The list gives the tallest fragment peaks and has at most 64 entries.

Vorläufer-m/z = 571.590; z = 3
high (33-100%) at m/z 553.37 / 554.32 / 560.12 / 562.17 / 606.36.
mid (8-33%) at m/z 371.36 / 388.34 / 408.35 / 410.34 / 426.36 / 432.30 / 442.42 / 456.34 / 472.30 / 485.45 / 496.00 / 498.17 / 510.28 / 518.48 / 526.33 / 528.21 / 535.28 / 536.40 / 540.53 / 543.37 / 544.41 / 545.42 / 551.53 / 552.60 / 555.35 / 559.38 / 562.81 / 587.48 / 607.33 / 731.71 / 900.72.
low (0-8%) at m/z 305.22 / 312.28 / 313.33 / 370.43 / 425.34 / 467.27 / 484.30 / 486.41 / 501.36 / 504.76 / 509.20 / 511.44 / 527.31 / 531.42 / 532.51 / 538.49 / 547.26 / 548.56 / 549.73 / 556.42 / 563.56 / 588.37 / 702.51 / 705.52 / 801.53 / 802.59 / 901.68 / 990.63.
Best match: EGKFTDSENVC(pam)QER (confidence 40%) or none of these (confidence 60%)
Measured neutral mass: 1711.748 Da
Fragment ions: 432.30 is y3, 606.36 is y4, 410.34 is y6 2+, 518.48 is y8 2+, 504.76 is b9 2+, 554.32 is b10 2+, 535.28 is a5, 545.42 is b10-H2O 2+ or b5-H2O, 607.33 is y4 isotope

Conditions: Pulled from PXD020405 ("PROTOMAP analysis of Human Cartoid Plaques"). Source species: Homo sapiens. Conditions of this sample: material: carotid atherosclerotic plaque tissue; clinical group: carotid atherosclerosis; method: SDS-PAGE in-gel tryptic digest, label-free LC-MS/MS; fraction: gel band 6. The protease used was trypsin. Fragmentation: CID. Low-resolution MS/MS; allow 0.5 m/z on fragment masses.